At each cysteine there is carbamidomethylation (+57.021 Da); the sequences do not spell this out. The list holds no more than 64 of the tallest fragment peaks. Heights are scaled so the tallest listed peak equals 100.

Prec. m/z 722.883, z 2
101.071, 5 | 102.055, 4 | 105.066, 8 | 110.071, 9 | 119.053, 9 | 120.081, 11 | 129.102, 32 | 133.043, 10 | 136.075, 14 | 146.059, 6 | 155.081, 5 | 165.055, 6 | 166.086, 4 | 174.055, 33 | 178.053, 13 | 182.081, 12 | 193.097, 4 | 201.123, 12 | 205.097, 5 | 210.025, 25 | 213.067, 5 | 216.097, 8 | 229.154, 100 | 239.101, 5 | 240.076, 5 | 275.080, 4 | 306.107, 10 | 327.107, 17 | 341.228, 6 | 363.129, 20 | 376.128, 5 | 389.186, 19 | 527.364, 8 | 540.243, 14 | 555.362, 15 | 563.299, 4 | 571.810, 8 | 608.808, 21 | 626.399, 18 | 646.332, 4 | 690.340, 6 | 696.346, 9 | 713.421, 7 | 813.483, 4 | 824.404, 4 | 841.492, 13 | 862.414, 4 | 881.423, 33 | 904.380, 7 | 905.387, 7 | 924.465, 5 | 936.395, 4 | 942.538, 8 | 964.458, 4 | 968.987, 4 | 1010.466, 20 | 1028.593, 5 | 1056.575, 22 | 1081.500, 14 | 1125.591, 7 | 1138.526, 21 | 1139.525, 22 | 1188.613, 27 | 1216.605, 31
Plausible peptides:
* RAITIASQTNCPL [very strong, 99%]
Chemical formula: C60H105N19O20S | Calculated mass: 1443.7504 Da | Matched intensity: 38% | Cleavages seen: 8 of 12 | Protein's organism: Homo sapiens | Stretches of unproven order: R1-I3, T4-I5, P12-L13
Fragment ions: 229.154 y2, 1216.605 b11, 1188.613 a11, 1056.575 b10, 608.808 b11++, 389.186 y3, 626.399 b6, 555.362 b5, 841.492 b8, 133.043 immonium C(cam), 942.538 b9, 527.364 a5, 713.421 b7, 341.228 b3, 376.128 internal TNC, 101.071 immonium Q

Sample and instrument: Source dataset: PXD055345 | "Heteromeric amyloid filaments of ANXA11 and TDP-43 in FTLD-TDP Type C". The sample under study is from Homo sapiens. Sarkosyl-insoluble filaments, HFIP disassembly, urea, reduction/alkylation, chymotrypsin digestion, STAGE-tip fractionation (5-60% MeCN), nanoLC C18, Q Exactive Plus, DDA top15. Sample details: material: prefrontal cortex, sarkosyl-insoluble filament extract; clinical group: FTLD-TDP type C; extract: sarkosyl-insoluble, chymotrypsin digest; fraction: 3. The digestion used chymotrypsin. The peptide ions were fragmented by HCD; the mass spectrometer was Q Exactive Plus.